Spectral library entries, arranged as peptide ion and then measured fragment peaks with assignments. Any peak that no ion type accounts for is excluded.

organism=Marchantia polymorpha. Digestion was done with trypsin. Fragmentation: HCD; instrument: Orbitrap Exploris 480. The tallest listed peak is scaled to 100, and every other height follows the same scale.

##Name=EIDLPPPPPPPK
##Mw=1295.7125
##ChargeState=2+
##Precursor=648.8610
#m/z	intensidade [%]	atribuição
129.102	11.7	y1-H2O
147.113	4.4	y1
167.118	4.8	PP-CO internal
195.112	13.5	PP internal
201.123	9.1	ID-CO internal
215.139	38.1	a2
225.123	28.6	b2-H2O
229.118	4.6	ID internal
243.134	9.9	b2
244.165	9.6	y2
292.165	4.3	PPP internal
316.691	7.8	y6(2+)
340.149	59.5	b3-H2O
341.217	27.7	y3
358.160	39.9	b3
365.218	19.3	y7(2+)
413.744	36.3	y8(2+)
438.270	67.5	y4
535.323	53.3	y5
632.375	100.0	y6
729.428	35.9	y7
826.480	37.3	y8
1054.592	5.2	y10
Confidence: 99%